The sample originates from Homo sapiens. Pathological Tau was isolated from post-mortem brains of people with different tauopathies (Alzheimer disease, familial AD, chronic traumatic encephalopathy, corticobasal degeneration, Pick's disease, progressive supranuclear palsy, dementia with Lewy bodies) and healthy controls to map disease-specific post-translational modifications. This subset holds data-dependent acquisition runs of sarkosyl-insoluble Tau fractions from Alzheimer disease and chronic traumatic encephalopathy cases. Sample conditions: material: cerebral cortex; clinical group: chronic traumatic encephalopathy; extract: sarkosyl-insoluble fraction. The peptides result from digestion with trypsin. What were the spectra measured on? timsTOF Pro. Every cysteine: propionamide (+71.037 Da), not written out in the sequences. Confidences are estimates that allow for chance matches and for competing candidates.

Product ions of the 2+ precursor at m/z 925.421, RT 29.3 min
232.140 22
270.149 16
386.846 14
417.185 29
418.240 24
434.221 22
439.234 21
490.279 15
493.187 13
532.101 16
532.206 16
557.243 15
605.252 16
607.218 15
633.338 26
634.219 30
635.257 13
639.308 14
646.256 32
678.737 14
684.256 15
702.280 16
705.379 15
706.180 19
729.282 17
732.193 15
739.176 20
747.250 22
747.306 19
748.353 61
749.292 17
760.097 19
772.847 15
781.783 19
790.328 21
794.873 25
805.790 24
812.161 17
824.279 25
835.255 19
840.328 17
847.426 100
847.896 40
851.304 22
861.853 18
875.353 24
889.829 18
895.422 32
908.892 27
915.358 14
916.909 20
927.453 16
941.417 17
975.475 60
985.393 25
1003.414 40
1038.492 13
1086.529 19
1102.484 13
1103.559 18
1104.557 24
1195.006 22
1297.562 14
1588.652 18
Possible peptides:
  [+27.9949]-VSAMDNTQQVDGSASVGR (90%)
PTMs: formylation on the N-terminus
Theoretical neutral mass: 1848.8272 Da
Share of listed intensity explained: 41%
Cleavages seen: 10 of 17
Organism: Homo sapiens
Observed mass: 1848.827 Da
What each peak is:
847.426: y9
748.353: y8
975.475: y10
1003.414: b9
646.256: b6
417.185: b4
633.338: y7
985.393: b9-H2O
875.353: b8
1104.557: y11 13C
418.240: y4
232.140: y2
916.909: parent-NH3²⁺
747.306: b7
1086.529: y11-NH3
1103.559: y11
729.282: b7-H2O
532.206: b5
1102.484: b10